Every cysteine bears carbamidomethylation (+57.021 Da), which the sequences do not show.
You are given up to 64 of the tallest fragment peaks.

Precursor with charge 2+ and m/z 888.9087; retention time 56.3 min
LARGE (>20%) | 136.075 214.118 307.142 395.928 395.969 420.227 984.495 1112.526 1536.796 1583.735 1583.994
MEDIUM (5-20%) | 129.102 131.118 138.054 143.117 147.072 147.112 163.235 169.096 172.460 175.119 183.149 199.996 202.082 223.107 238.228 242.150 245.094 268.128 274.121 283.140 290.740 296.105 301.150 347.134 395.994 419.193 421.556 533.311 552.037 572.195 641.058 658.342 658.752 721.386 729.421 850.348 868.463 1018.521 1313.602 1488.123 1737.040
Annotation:
147.112,y1 +K
307.142,y2 +C
420.227,y3 +L
533.311,y4 +I
721.386,y6 +ST
868.463,y7 +F
1112.526,y9 +DE
1313.602,y11 +NS
214.118,b2 +VN
301.150,b3 +S
129.102,y1-H2O
283.140,b3-H2O
136.075,immonium Y
Best hit: VNSYNSDEFSTILCK (high, 99%)
Mods: only the fixed ones
Theoretical neutral mass: 1775.8036 Da
Intensity explained: 26%
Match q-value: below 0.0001
Neutral mass: 1775.803 Da
Order not shown by the fragments: V1-N2, N5-S6, D7-E8, S10-T11

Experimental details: The sample comes from Schistosoma mansoni. Sample details: material: esophageal fragment of adult worm; time: adult, 45 days after mouse infection. Digestion of the proteins employed trypsin. These spectra were measured on Q Exactive HF.